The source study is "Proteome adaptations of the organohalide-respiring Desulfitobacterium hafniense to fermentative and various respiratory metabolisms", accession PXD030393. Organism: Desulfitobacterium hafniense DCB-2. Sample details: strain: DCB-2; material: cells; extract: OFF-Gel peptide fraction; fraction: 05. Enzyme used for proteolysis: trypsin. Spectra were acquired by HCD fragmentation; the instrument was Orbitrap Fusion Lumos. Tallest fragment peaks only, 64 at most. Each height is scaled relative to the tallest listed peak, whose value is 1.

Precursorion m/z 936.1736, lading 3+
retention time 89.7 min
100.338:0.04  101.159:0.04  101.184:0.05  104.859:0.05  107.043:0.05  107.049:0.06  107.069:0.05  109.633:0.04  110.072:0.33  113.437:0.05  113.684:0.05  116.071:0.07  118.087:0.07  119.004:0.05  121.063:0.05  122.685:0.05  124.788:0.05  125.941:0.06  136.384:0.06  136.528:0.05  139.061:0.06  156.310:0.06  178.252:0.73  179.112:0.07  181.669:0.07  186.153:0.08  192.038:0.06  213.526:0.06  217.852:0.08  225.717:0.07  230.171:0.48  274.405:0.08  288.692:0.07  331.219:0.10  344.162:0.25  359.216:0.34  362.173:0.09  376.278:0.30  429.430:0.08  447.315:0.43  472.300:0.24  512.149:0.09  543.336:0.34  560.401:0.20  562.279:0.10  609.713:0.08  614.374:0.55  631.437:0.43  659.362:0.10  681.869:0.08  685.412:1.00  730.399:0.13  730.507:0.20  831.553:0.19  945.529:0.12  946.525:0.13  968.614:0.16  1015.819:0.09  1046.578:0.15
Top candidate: [+229.1629]-ELAAAPYTVM[+15.9949]EVC[+57.0215]GTHTVAIAK[+229.1629]
How sure: 0.99
Close rivals: none found
Modified residues: a TMT 6/10/11-plex tag on the N-terminus, oxidation on M10, carbamidomethylation on C13 and a TMT 6/10/11-plex tag on K22
Elemental formula: C118[13C]8H206N28[15N]2O37S2
Calculated monoisotopic mass: 2805.4811 Da
Precursor mass error: +6.4 ppm
Intensity explained: 65%
Cleavages seen: 14 of 21
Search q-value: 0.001
Explained peaks:
mz,ion
685.412,b5
614.374,b4
230.171,cleaved tag
447.315,y2
631.437,y4
543.336,b3
359.216,b1
110.072,imm. H
376.278,y1
344.162,PYT-H2O internal
472.300,b2
730.507,y5
560.401,y3
831.553,y6
968.614,y7
1046.578,b8
946.525,b7 13C
945.529,b7
331.219,a1
362.173,PYT internal